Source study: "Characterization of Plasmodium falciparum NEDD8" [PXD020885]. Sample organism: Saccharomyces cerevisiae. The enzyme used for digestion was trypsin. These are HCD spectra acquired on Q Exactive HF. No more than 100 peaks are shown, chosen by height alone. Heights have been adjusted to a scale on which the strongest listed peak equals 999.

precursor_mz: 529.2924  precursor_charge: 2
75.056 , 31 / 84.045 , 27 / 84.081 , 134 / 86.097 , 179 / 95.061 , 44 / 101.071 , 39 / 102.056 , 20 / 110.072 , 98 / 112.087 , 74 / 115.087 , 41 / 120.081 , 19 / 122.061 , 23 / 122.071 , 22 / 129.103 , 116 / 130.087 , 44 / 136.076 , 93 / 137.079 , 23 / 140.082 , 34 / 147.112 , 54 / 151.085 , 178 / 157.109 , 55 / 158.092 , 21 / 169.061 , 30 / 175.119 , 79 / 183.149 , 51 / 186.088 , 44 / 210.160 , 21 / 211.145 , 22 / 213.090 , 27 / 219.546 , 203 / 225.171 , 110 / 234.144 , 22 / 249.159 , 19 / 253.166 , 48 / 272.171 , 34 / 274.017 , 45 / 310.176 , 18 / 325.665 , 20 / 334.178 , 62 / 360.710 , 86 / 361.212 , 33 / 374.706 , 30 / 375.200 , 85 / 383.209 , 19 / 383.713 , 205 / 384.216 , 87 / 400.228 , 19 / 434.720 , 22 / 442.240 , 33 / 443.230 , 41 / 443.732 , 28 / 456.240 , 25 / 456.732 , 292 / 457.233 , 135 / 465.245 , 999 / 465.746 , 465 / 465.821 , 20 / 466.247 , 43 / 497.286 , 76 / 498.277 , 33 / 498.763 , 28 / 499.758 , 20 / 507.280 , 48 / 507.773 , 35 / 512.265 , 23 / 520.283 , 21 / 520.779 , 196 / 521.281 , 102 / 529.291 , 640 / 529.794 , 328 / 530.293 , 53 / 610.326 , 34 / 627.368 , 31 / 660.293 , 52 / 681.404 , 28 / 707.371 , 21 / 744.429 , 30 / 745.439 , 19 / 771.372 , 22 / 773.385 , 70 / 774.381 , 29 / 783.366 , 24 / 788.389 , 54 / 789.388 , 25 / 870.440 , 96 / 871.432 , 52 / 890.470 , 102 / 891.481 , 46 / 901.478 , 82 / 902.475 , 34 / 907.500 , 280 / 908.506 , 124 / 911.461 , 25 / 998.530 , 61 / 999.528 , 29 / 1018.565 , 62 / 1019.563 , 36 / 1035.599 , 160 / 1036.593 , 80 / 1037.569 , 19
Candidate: RISDLYYK (90%)
Modifications: none | Formula: C49H76N12O14 | Calculated monoisotopic mass: 1056.5604 Da | Precursor error: +9.3 ppm | Cleavages seen: 4 of 7 | Species: Saccharomyces cerevisiae | Measured neutral mass: 1056.570 Da
Annotation: 84.08 [imm. K-NH3] | 86.10 [imm. L/I] | 112.09 [imm. R-NH3] | 129.10 [y1-H2O] | 130.09 [y1-NH3] | 136.08 [imm. Y] | 137.08 [imm. Y M+1] | 147.11 [y1] | 253.17 [b2-NH3] | 310.18 [y2] | 374.71 [b6²⁺] | 442.24 [y7-H2O²⁺] | 456.24 [b7²⁺] | 520.28 [p-H2O²⁺] | 520.78 [p-NH3²⁺] | 521.28 [p-NH3²⁺ M+1] | 529.29 [p²⁺] | 529.79 [p²⁺ M+1] | 530.29 [p²⁺ M+2] | 771.37 [y6-NH3] | 788.39 [y6] | 789.39 [y6 M+1] | 901.48 [y7] | 902.48 [y7 M+1] | 911.46 [b7]